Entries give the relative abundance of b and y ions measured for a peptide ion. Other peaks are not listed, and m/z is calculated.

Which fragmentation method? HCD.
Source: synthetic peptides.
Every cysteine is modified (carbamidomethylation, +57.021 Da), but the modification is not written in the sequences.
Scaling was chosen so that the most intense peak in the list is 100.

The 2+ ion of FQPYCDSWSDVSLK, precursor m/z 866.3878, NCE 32
147.113 15 y1
260.197 9 y2
276.134 57 b2
347.229 31 y3
446.297 26 y4
561.324 12 y5
598.766 4 y10²⁺
648.356 30 y6
680.298 5 y11²⁺
728.824 55 y12²⁺
834.436 18 y7
921.468 37 y8
1036.495 37 y9
1196.525 71 y10
1359.589 34 y11
1456.641 100 y12

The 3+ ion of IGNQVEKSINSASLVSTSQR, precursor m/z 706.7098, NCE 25
171.113 3 b2
175.119 2 y1
285.156 3 b3
303.178 2 y2
390.210 9 y3
413.214 8 b4
491.257 18 y4
512.283 9 b5
542.293 10 b10²⁺
578.289 100 y5
585.809 7 b11²⁺
621.328 15 b12²⁺
641.325 10 b6
664.844 22 b13²⁺
677.358 85 y6
721.386 10 b14²⁺
770.920 9 b15²⁺
790.442 27 y7
803.923 11 y15²⁺
814.436 6 b16²⁺
853.458 12 y16²⁺
856.452 9 b8
877.474 57 y8
948.511 10 y9
969.536 4 b9
974.508 4 y18²⁺
1003.019 14 y19²⁺
1035.543 7 y10
1149.586 7 y11
1170.611 3 b11
1241.648 4 b12
1328.680 3 b13

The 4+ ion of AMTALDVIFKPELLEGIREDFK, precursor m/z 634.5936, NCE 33
147.113 18 y1
203.085 36 b2
294.181 100 y2
304.133 9 b3
482.593 12 y12³⁺
612.008 9 y15³⁺
645.031 21 y16³⁺
683.374 29 y17³⁺
721.068 46 y18³⁺
723.385 91 y12²⁺
744.747 33 y19³⁺
778.430 49 y20³⁺
787.433 34 y13²⁺
860.967 49 y14²⁺
864.457 26 y7
917.509 36 y15²⁺
967.043 10 y16²⁺
993.500 15 y8
1024.557 40 y17²⁺
1081.099 13 y18²⁺
1445.763 30 y12

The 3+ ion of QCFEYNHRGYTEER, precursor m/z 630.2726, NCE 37
175.119 45 y1
289.096 9 b2
304.162 75 y2
433.204 3 y3
455.723 11 y7²⁺
524.252 27 y8²⁺
534.252 10 y4
581.273 37 y9²⁺
662.805 82 y10²⁺
697.315 8 y5
727.326 65 y11²⁺
754.337 42 y6
800.861 100 y12²⁺
857.849 2 b13²⁺
880.876 19 y13²⁺

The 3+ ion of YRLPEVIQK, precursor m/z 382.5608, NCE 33
147.113 29 y1
160.589 1 b2²⁺
194.631 1 y3²⁺
217.132 2 b3²⁺
244.166 8 y4²⁺
265.658 3 b4²⁺
275.171 25 y2
320.172 77 b2
330.179 2 b5²⁺
357.213 2 y6²⁺
388.255 30 y3
433.256 100 b3
487.324 19 y4
491.806 1 y8²⁺
530.309 1 b4
616.366 6 y5
659.351 64 b5
713.419 2 y6
758.420 7 b6

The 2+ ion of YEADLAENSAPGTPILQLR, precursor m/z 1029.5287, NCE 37
175.119 24 y1
288.203 9 y2
293.113 31 b2
364.150 11 b3
416.262 7 y3
479.177 17 b4
529.346 8 y4
739.482 31 y6
840.530 3 y7
897.552 5 y8
994.604 100 y9
1065.641 21 y10
1152.674 17 y11
1266.716 26 y12
1395.759 21 y13
1466.796 18 y14

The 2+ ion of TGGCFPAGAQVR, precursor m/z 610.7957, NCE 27
159.076 2 b2
175.119 3 y1
216.098 2 b3
274.187 2 y2
349.701 4 y7²⁺
376.129 13 b4
402.246 2 y3
423.235 3 y8²⁺
473.283 1 y4
503.250 1 y9²⁺
523.197 12 b5
530.305 7 y5
531.761 1 y10²⁺
560.272 1 y11²⁺
601.342 5 y6
620.250 1 b6
691.287 1 b7
698.394 100 y7
748.308 1 b8
819.345 1 b9
845.463 21 y8
947.404 1 b10
1005.493 2 y9
1046.472 1 b11
1062.515 2 y10
1119.536 1 y11

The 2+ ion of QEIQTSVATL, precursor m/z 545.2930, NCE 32
132.102 54 y1
233.150 100 y2
258.108 23 b2
304.187 7 y3
371.193 26 b3
499.251 16 b4
600.299 11 b5
687.331 20 b6
786.399 14 b7
857.436 7 b8

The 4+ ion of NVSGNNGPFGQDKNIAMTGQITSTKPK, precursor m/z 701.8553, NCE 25
147.113 25 y1
214.119 100 b2
244.166 26 y2
301.151 11 b3
372.261 5 y3
387.740 4 y7²⁺
480.280 6 y9²⁺
530.803 14 y10²⁺
560.340 20 y5
596.324 11 y11²⁺
631.842 9 y12²⁺
643.279 8 b7
658.305 9 b13²⁺
661.388 56 y6
721.381 6 y20³⁺
740.388 9 y21³⁺
774.472 21 y7
778.402 12 y22³⁺
816.416 14 y23³⁺
835.424 65 y24³⁺
864.434 59 y25³⁺
902.531 9 y8
923.431 8 b18²⁺
959.552 32 y9
1060.600 24 y10
1072.513 8 b21²⁺
1081.567 7 y20²⁺
1110.078 8 y21²⁺
1191.640 14 y11
1262.677 12 y12
1329.651 5 b26²⁺

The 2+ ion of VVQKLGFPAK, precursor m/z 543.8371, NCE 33
147.113 47 y1
199.144 42 b2
218.150 16 y2
315.203 100 y3
327.203 20 b3
380.739 5 y7²⁺
435.266 1 b8²⁺
444.769 17 y8²⁺
455.298 4 b4
462.271 16 y4
494.303 39 y9²⁺
519.293 57 y5
568.382 13 b5
625.403 6 b6
632.377 78 y6
760.472 81 y7
772.472 16 b7
869.524 2 b8
888.530 76 y8
940.561 5 b9
987.599 14 y9

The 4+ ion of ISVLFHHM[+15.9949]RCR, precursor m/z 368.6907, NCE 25
175.119 9 y1
201.123 4 b2
246.129 1 y3²⁺
300.192 4 b3
304.806 4 y6³⁺
319.647 2 y4²⁺
335.150 1 y2
349.205 1 b6²⁺
353.829 4 y7³⁺
388.176 7 y5²⁺
391.524 18 y8³⁺
424.546 9 y9³⁺
453.557 17 y10³⁺
456.706 21 y6²⁺
530.240 47 y7²⁺
586.782 100 y8²⁺
636.316 3 y9²⁺

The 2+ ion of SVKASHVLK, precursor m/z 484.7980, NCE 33
147.113 100 y1
187.108 19 b2
260.197 32 y2
292.182 2 y5²⁺
305.669 24 b6²⁺
327.700 2 y6²⁺
355.203 10 b7²⁺
359.265 9 y3
386.240 7 b4
391.748 57 y7²⁺
411.745 3 b8²⁺
441.282 8 y8²⁺
473.272 2 b5
496.324 8 y4
583.356 29 y5
610.331 41 b6
654.393 80 y6
709.399 23 b7
782.488 74 y7
822.483 7 b8

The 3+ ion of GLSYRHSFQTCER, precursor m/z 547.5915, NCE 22
171.113 15 b2
175.119 4 y1
258.145 3 b3
347.153 2 y5²⁺
357.688 7 b6²⁺
401.204 14 b7²⁺
420.687 2 y6²⁺
464.192 9 y3
464.203 9 y7²⁺
474.738 19 b8²⁺
532.733 3 y8²⁺
538.767 31 b9²⁺
565.240 17 y4
577.309 2 b5
589.291 3 b10²⁺
610.783 8 y9²⁺
692.315 14 y10²⁺
693.298 22 y5
714.368 8 b6
733.828 6 b12²⁺
735.831 100 y11²⁺
801.400 2 b7
840.367 6 y6
927.399 4 y7
948.469 1 b8